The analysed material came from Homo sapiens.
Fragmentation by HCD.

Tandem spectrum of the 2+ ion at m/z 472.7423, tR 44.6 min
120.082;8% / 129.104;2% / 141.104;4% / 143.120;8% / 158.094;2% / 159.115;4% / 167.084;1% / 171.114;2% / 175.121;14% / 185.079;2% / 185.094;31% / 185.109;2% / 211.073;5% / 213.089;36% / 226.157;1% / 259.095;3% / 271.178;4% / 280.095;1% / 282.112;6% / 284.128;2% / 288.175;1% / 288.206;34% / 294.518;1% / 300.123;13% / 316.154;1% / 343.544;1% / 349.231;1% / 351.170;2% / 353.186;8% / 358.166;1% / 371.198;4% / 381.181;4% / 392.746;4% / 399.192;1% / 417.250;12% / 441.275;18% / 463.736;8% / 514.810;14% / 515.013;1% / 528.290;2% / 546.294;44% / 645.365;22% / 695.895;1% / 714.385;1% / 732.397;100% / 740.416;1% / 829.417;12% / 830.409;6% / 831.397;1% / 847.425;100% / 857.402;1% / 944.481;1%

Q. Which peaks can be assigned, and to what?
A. y1-NH3+ at 158.094, y1+ at 175.121, a2+ at 185.094, b2+ at 213.089, internal EE at 259.095, y2-NH3+ at 271.178, b3-H2O+ at 282.112, y2+ at 288.206, b3+ at 300.123, internal SVE at 316.154, internal VEE at 358.166, a4+ at 371.198, b4-H2O+ at 381.181, b4+ at 399.192, y3+ at 417.250, precursor-H2O++ at 463.736, y4+ at 546.294, y5+ at 645.365, y6-H2O+ at 714.385, y6+ at 732.397, y7-H2O+ at 829.417, y7+ at 847.425, precursor+ at 944.481

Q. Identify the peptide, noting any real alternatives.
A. PDSVEELR
Match probability: 99%

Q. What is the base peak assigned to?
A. Peak at m/z 847.425, assigned y7+: the last 7 residues (DSVEELR), charge 1+.